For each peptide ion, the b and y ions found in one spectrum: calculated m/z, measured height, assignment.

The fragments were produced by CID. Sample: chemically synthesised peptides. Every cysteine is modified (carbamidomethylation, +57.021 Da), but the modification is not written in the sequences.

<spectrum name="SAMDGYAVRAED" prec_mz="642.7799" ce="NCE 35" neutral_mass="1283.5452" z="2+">
<productMz>263.0874 290.1169 334.1245 405.1439 412.2009 440.7116 462.1653 476.2213 490.2256 498.2251 511.7398 563.7453 576.2611 589.2940 599.2639 625.2286 660.3311 696.2657 795.3342 823.3945 880.4159 951.4353 995.4429 1022.4724</productMz>
<RelativeIntensity>0.060 0.060 0.060 0.090 0.050 0.040 0.080 0.070 0.680 0.040 0.090 0.060 0.800 0.260 0.080 1.000 0.360 0.170 0.410 0.130 0.200 0.210 0.160 0.120</RelativeIntensity>
<ann>"y2" "b3" "y3" "b4" "y7 2+" "y8 2+" "b5" "b9 2+" "y4" "y9 2+" "b10 2+" "y10 2+" "b11 2+" "y5" "y11 2+" "b6" "y6" "b7" "b8" "y7" "y8" "b9" "y9" "b10"</ann>
</spectrum>

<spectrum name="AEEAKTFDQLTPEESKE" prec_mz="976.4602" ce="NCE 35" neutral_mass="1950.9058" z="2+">
<productMz>330.1296 363.1874 401.1667 492.2300 529.2617 588.2750 621.2726 630.3093 718.3254 776.3805 777.3777 795.3701 811.8990 819.3730 838.8861 876.4203 892.4047 902.9336 932.4571 940.9417 1020.4633 1060.5157 1133.5474 1175.5426 1234.5950 1322.6111 1423.6587 1460.6903 1551.7537 1589.7329 1622.7908 1676.7650</productMz>
<RelativeIntensity>0.020 0.060 0.050 0.070 0.060 0.010 0.030 0.070 1.000 0.050 0.080 0.010 0.200 0.360 0.010 0.160 0.590 0.040 0.110 0.020 0.040 0.440 0.230 0.160 0.640 0.170 0.320 0.080 0.040 0.130 0.020 0.050</RelativeIntensity>
<ann>"b3" "y3" "b4" "y4" "b5" "y10 2+" "y5" "b6" "y6" "y13 2+" "b7" "b14 2+" "y14 2+" "y7" "b15 2+" "y15 2+" "b8" "b16 2+" "y8" "y16 2+" "b9" "y9" "b10" "y10" "b11" "y11" "y12" "b13" "y13" "b14" "y14" "b15"</ann>
</spectrum>

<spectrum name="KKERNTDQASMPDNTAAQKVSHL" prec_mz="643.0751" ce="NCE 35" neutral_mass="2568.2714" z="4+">
<productMz>253.1487 257.1972 269.1608 356.1928 356.8647 386.2398 391.7296 427.2481 436.7329 455.2613 462.8980 471.2381 477.7720 500.7621 523.9279 534.7935 536.2807 539.2546 542.3409 566.6140 572.9372 579.7968 583.3562 592.3069 596.6162 604.9564 620.2952 656.3839 676.6532 693.8433 706.3536 711.4148 728.6869 738.7026 749.8696 751.3568 757.4315 767.7133 771.7011 782.4519 785.3881 808.3783 813.3995 814.3994 849.4174 853.4890 858.9021 872.4584 894.4207 906.9309 929.9392 954.5367 993.9685 1000.5170 1014.4762 1058.0160 1068.5796 1071.5542 1158.5862 1280.6593 1289.6267</productMz>
<RelativeIntensity>0.015 0.044 0.103 0.162 0.059 0.015 0.118 0.265 0.721 0.206 0.029 0.074 0.118 0.279 0.059 0.309 0.456 0.088 0.059 0.088 0.926 0.353 0.309 0.279 0.206 0.059 0.235 0.029 0.044 0.191 0.323 0.162 0.044 0.132 0.397 0.397 0.044 0.427 0.632 0.588 0.309 0.353 0.294 1.000 0.368 0.323 0.235 0.162 0.206 0.088 0.074 0.044 0.191 0.029 0.015 0.059 0.029 0.029 0.015 0.059 0.029</RelativeIntensity>
<ann>"b6 3+" "b2" "y2" "y3" "y10 3+" "b3" "y7 2+" "y8 2+" "b7 2+" "y4" "b12 3+" "y13 3+" "y9 2+" "b8 2+" "y15 3+" "y10 2+" "b9 2+" "b14 3+" "b4" "y16 3+" "b15 3+" "b10 2+" "y5" "y11 2+" "b16 3+" "y17 3+" "b17 3+" "b5" "y19 3+" "b12 2+" "y13 2+" "y6" "y20 3+" "b20 3+" "y14 2+" "b13 2+" "b6" "b21 3+" "y21 3+" "y7" "y15 2+" "b14 2+" "b22 3+" "y22 3+" "y16 2+" "y8" "b15 2+" "b7" "b16 2+" "y17 2+" "b17 2+" "y9" "b18 2+" "b8" "y19 2+" "b19 2+" "y10" "b9" "b10" "y12" "b11"</ann>
</spectrum>

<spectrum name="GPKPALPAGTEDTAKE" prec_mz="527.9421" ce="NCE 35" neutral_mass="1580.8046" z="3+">
<productMz>226.1368 276.1554 282.6788 283.1765 331.2052 347.1925 366.7238 395.2345 397.1823 425.6931 445.7584 448.2402 451.2664 461.2116 509.7380 510.2797 563.2672 564.3504 566.2800 567.7931 618.3170 650.3250 653.8355 692.3098 717.8830 732.4403 789.4617 793.3574 850.3788 921.4160</productMz>
<RelativeIntensity>0.010 0.030 0.020 0.020 0.150 0.020 0.120 0.070 0.040 0.040 0.050 0.040 0.040 0.060 0.340 0.330 0.060 0.420 0.020 0.030 0.010 0.030 0.120 0.080 1.000 0.070 0.010 0.050 0.070 0.020</RelativeIntensity>
<ann>"b5 2+" "y2" "b6 2+" "b3" "b7 2+" "y3" "b8 2+" "b9 2+" "y7 2+" "y8 2+" "b10 2+" "y4" "b5" "y9 2+" "y10 2+" "b11 2+" "y5" "b6" "y11 2+" "b12 2+" "b13 2+" "y13 2+" "b14 2+" "y6" "b15 2+" "b8" "b9" "y7" "y8" "y9"</ann>
</spectrum>